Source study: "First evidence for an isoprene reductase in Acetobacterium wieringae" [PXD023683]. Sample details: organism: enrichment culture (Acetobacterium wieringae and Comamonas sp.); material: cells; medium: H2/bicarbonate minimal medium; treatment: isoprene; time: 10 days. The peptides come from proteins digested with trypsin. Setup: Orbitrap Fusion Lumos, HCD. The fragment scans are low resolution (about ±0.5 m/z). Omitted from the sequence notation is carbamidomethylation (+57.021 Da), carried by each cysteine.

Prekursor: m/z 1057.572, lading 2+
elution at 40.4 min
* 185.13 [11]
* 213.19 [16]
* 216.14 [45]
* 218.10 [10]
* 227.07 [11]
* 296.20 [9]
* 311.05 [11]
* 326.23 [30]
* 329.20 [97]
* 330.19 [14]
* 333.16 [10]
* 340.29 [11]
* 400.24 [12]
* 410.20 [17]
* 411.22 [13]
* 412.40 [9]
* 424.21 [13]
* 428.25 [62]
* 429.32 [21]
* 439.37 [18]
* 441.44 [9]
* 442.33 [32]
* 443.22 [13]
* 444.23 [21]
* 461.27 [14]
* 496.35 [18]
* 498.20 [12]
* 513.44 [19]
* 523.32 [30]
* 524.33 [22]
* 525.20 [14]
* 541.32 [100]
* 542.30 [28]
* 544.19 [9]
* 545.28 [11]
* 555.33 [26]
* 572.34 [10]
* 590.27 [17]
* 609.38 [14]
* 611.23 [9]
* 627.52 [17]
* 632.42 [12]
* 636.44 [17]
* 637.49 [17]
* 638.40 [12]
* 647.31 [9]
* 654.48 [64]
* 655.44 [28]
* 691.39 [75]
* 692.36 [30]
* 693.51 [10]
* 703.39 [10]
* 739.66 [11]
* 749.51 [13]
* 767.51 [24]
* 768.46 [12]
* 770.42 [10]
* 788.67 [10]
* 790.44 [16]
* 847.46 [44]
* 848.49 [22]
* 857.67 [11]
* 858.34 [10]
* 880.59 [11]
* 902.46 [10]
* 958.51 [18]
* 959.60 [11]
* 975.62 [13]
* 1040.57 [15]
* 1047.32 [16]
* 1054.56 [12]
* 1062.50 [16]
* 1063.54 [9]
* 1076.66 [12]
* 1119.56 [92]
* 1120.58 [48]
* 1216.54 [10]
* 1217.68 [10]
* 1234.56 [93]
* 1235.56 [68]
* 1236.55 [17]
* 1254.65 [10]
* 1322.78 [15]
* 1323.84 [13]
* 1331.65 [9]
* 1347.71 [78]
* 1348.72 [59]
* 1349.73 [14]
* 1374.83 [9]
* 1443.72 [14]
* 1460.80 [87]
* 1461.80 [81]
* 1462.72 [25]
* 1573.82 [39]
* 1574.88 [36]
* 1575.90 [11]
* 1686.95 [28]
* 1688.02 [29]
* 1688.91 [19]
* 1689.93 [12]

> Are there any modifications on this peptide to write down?
No, none to report.

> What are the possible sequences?
SQIVLILIDGSQGVTEQDAK
Assignment confidence: 99%

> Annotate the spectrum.
218.10 y2, 333.16 y3, 461.27 y4, 590.27 y5, 691.39 y6, 790.44 y7, 847.46 y8, 975.62 y9, 1062.50 y10, 1119.56 y11, 1234.56 y12, 1347.71 y13, 1460.80 y14, 1573.82 y15, 1686.95 y16, 216.14 b2, 329.20 b3, 428.25 b4, 541.32 b5, 654.48 b6, 767.51 b7, 880.59 b8, 444.23 y4-NH3, 572.34 y5-H2O, 958.51 y9-NH3, 1216.54 y12-H2O, 1443.72 y14-NH3, 410.20 b4-H2O, 523.32 b5-H2O, 636.44 b6-H2O, 749.51 b7-H2O, 400.24 a4, 513.44 a5, 429.32 b4+i, 542.30 b5+i, 655.44 b6+i, 692.36 y6+i, 768.46 b7+i, 848.49 y8+i, 959.60 y9-NH3+i, 1063.54 y10+i, 1120.58 y11+i, 1217.68 y12-H2O+i, 1235.56 y12+i, 1348.72 y13+i, 1461.80 y14+i, 1574.88 y15+i, 1688.02 y16+i

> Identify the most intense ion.
The ion at m/z 541.32 is b5, corresponding to the first 5 residues (SQIVL), charge 1+.